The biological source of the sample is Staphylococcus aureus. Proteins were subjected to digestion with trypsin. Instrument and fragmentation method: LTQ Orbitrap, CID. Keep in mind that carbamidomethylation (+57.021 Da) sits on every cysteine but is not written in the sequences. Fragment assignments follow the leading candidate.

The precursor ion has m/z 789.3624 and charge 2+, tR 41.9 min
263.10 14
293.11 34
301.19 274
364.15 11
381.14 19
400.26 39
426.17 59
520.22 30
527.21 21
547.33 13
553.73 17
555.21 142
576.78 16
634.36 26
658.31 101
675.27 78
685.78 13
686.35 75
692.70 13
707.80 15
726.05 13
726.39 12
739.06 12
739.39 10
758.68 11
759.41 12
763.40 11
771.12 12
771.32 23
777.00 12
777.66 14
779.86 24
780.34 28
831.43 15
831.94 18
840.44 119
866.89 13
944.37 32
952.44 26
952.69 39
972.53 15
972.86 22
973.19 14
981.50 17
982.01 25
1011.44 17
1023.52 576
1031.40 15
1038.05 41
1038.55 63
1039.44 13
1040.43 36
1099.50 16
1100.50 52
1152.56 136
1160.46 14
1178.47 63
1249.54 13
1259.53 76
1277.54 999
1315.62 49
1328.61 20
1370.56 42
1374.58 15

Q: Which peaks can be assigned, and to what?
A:
1277.54 → b10+
1023.52 → y9+
301.19 → y3+
555.21 → b4+
1152.56 → y10+
658.31 → y11++
1259.53 → b10-H2O+
1178.47 → b9+
426.17 → b3+
1315.62 → y11+
400.26 → y4+
293.11 → YE internal
944.37 → b7+
634.36 → y6+
527.21 → a4+
576.78 → y10++
1031.40 → b8+
1374.58 → b11+
1160.46 → b9-H2O+
263.10 → b2+
547.33 → y5+
1249.54 → a10+
364.15 → ESF internal
763.40 → y7+

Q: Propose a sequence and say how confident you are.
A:
- DFYEPYESFVPGK (0.99)

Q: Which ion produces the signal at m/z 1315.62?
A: Peak m/z 1315.62 -> y11+: the last 11 residues (YEPYESFVPGK), charge 1+.

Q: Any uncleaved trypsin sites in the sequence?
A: No.